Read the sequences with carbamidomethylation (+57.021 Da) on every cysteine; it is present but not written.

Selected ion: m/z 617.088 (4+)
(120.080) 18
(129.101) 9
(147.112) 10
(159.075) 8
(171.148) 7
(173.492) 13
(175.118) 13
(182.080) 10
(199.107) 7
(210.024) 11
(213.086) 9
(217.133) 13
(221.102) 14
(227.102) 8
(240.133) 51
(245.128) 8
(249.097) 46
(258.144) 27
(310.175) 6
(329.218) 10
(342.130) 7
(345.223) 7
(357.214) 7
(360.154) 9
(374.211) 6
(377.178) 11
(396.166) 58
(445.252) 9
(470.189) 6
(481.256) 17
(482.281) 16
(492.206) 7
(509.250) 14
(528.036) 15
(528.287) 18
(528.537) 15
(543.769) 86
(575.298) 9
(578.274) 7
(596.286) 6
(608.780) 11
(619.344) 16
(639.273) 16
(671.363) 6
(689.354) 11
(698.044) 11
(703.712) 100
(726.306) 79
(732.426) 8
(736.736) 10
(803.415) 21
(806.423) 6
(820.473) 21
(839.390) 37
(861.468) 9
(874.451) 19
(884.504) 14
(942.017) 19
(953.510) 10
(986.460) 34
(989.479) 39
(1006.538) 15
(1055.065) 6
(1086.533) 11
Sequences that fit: {"ASVVPEDQPLRLEAVEIHHGIR": "99%"}
Bonds covered: 13 of 21; Protein's organism: Mus musculus; Stretches of unproven order: A1-S2, P9-V15, G20-I21
Assigned peaks: y18+++ 703.71, b3-H2O 240.13, b3 258.14, y14++ 820.47, y16++ 942.02, y5 619.34, y4 482.28, y17++ 1006.54, y15++ 884.50, y1 175.12, y19+++ 736.74, a4 329.22, y7 861.47, y6 732.43, b2 159.08, b4 357.21, y3 345.22, PED internal 342.13, y17+++ 671.36, y5++ 310.18, y18++ 1055.07, PEDQ internal 470.19
Likely interfering peptide: FPDAGEDELLK [z=2] - y1 147.11, b2 245.13, b3 360.15, y7 803.42, y8 874.45, y9 989.48, y10 1086.53

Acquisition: Organism(s): Mus musculus. The protease here was trypsin. The instrument was Orbitrap Fusion Lumos, and the fragmentation method was HCD.